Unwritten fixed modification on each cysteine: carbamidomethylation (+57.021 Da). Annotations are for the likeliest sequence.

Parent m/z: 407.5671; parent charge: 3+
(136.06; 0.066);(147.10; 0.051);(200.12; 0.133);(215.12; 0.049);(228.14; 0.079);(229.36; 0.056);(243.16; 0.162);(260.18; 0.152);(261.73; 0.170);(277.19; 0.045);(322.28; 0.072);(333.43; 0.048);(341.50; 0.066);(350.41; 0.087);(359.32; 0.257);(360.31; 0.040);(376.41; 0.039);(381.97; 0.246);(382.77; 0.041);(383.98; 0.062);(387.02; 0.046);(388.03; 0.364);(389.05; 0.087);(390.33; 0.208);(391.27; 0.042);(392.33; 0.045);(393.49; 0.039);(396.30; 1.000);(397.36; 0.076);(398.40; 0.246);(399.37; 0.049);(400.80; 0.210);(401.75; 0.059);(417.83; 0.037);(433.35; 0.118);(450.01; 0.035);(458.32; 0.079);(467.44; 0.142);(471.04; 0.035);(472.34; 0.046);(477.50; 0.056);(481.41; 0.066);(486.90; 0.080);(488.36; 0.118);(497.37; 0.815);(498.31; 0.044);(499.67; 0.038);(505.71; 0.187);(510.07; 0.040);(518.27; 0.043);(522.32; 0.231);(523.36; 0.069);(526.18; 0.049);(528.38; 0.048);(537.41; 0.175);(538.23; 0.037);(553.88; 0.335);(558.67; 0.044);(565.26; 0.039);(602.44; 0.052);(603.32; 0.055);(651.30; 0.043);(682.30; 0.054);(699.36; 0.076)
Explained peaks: 497.37 is y8++, 553.88 is y9++, 359.32 is y3, 522.32 is y4, 261.73 is y4++, 243.16 is y2-NH3, 260.18 is y2, 200.12 is a2, 433.35 is y7++, 488.36 is y8-H2O++, 350.41 is b6++, 228.14 is b2, 699.36 is b6, 523.36 is y4 isotope, 136.06 is imm(Y), 147.10 is y1, 651.30 is y5, 360.31 is y3 isotope
Candidate peptides:
1) NLKVDEYVIK (99%)
Modifications: none; Theoretical neutral mass: 1219.6812 Da; Precursor error: -1.4 ppm; Bond coverage: 8 of 9; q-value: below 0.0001; Observed mass: 1219.679 Da

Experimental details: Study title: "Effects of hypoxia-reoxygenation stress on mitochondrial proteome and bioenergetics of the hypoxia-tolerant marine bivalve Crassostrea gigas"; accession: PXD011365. Sample species: Magallana gigas. Experimental condition: material: gill mitochondria; extract: phosphoprotein-enriched mitochondrial proteins. The digesting enzyme was trypsin. The fragment scans are low resolution (about ±0.5 m/z).